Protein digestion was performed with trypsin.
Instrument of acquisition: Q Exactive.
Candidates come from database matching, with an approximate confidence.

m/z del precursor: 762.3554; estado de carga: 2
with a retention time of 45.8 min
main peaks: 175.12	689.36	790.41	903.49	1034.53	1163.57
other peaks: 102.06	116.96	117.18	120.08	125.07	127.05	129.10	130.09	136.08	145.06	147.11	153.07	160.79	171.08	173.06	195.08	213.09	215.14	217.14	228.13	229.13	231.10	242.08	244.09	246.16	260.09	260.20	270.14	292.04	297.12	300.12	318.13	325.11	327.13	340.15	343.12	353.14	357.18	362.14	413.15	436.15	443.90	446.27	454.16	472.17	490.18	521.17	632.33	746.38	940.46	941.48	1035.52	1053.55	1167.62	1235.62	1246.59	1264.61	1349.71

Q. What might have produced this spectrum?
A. N(+0.98)GSTEMLTGGETVAR 98%

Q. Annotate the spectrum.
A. {"imm. E": 102.06, "a(2)": 145.06, "b(2)": 173.06, "y(1)": 175.12, "int TE-H2O": 213.09, "int LT": 215.14, "y(2)-NH3": 229.13, "int TE": 231.10, "b(3)-H2O": 242.08, "int GGE": 244.09, "y(2)": 246.16, "b(3)": 260.09, "int STE-H2O": 300.12, "int STE": 318.13, "b(4)-H2O": 343.12, "int TEM": 362.14, "y(4)": 446.27, "b(5)-H2O": 472.17, "b(5)": 490.18, "y(6)": 632.33, "y(7)": 689.36, "y(8)": 790.41, "y(9)": 903.49, "y(10)": 1034.53, "y(11)": 1163.57, "y(12)": 1264.61}

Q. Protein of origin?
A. HAMP domain-containing protein (FUT82_05875, A0AAE6M7A9, Treponema phagedenis), residues 638 to 652 (shared; other genes: 1).

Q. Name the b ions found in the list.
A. b2, b3 and b5.

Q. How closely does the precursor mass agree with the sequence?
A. The theoretical m/z is 762.3539, which gives an error of +1.9 ppm.